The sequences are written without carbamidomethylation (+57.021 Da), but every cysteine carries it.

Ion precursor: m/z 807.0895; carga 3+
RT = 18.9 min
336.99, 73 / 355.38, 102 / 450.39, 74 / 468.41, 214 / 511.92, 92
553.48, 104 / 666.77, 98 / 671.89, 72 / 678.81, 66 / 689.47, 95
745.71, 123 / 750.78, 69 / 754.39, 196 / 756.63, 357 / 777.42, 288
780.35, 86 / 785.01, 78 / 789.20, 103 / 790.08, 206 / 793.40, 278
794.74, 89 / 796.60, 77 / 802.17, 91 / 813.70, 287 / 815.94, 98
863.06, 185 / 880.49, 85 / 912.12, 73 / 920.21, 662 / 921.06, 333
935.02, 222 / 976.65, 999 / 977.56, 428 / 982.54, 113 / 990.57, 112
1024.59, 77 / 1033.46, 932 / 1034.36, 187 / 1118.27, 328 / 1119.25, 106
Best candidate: AIGIILNVDGDNSDLNELLQHR
Chance of being right: 90%
Modified residues: none | Calculated mass: 2418.2503 Da | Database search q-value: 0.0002 | Precursor neutral mass: 2418.247 Da | Order taken from the database: A1-I2, G3-I4, D9-D14, L15-E17, Q20-R22
Fragment ions:
355.38	b4
450.39	b5-H2O
468.41	b5
511.92	y8++
553.48	y4
666.77	y5
689.47	y18+++
794.74	b8
813.70	y14++
863.06	y15++
920.21	y16++
976.65	y17++
990.57	b19++
1033.46	y18++
1118.27	y20++

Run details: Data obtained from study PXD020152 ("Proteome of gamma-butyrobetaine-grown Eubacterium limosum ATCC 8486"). organism=Eubacterium limosum. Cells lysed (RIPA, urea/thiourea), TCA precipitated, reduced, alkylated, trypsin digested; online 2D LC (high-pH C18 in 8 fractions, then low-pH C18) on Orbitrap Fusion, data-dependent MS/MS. Protease: trypsin. What were the spectra measured on? Orbitrap Fusion. MS2 resolution: low (0.5 m/z tolerance).